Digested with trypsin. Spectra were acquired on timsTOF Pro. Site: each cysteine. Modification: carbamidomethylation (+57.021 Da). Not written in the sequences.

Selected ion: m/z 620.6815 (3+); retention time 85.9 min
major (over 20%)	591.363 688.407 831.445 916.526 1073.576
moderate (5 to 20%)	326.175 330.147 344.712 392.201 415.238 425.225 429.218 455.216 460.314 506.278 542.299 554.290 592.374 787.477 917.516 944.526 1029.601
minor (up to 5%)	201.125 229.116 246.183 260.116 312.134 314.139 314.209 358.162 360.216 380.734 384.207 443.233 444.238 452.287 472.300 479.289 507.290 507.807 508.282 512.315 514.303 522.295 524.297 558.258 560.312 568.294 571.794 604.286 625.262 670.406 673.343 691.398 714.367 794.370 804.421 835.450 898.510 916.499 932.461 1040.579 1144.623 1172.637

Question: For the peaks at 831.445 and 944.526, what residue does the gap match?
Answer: The interval measures 113.081 and matches leucine or isoleucine (L/I), residue mass 113.084.

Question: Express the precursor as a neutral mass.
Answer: The calculation (m/z − 1.00728) × 3 returns 1859.023 Da.

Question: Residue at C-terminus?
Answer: Lysine, symbol K.

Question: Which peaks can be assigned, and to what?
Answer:
* 246.183 = y2
* 460.314 = y4
* 591.363 = y5
* 688.407 = y6
* 344.712 = y6 2+
* 787.477 = y7
* 916.526 = y8
* 1029.601 = y9
* 1144.623 = y10
* 506.278 = b4
* 831.445 = b7
* 944.526 = b8
* 1073.576 = b9
* 1172.637 = b10
* 670.406 = y6-H2O
* 898.510 = y8-H2O
* 314.209 = internal TIV
* 330.147 = internal PMT
* 358.162 = internal DIE
* 392.201 = internal MFL
* 429.218 = internal VPMT
* 443.233 = internal PMTI
* 455.216 = internal PDIE
* 542.299 = internal PMTIV

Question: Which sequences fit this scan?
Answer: KVMFLPDIEVPMTIVK, firm

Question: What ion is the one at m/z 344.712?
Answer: You are looking at y6 2+ at m/z 344.712, which corresponds to the last 6 residues (PMTIVK), charge 2+.

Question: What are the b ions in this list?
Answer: b4, b7, b8, b9 and b10.

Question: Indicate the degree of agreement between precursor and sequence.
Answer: Calculated m/z: 620.6840; error: -4.0 ppm.

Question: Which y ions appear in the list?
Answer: y2, y4, y5, y6, y7, y8, y9 and y10.